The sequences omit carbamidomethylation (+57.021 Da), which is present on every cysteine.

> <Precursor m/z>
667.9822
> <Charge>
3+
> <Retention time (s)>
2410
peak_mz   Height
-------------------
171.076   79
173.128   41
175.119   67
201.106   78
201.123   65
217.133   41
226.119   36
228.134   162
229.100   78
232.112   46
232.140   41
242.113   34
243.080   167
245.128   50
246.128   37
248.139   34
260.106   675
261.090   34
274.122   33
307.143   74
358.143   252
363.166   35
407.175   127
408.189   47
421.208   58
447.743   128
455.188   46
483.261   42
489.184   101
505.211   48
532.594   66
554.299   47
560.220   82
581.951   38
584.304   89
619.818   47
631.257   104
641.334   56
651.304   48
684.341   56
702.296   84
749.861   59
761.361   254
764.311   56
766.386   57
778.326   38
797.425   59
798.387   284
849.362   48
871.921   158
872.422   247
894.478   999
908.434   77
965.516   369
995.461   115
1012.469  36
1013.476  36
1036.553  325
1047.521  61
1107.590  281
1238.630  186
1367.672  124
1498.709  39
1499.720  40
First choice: MQFPMEMAAAPGRP[Oxidation]GPP[Oxidation]GK, moderate, 65%
Observed mass: 2000.925 Da
Annotated peaks: y6 584.304, y8 797.425, y9 894.478, y9++ 447.743, y10 965.516, y10++ 483.261, y11 1036.553, y12 1107.590, y12++ 554.299, y13 1238.630, y13++ 619.818, y14 1367.672, y14++ 684.341, y15 1498.709, y15++ 749.861, y16++ 798.387, y16+++ 532.594, y17++ 871.921, b2 260.106, b3 407.175, b6 764.311, b2-NH3 243.080, a2 232.112, internal P[Oxidation]G 171.076, internal PM-CO 201.106, internal FP-CO 217.133, internal APG 226.119, internal PM 229.100, internal FP 245.128, internal ME 261.090, internal MAA 274.122, internal PME 358.143, internal PMEM 489.184, internal FPME 505.211, internal PMEMA 560.220, internal PMEMAA 631.257, y17++ isotope 872.422, y15 isotope 1499.720

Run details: Organism of origin: Homo sapiens. The digestion used trypsin. Fragment spectra were generated by HCD and measured on Orbitrap Fusion Lumos.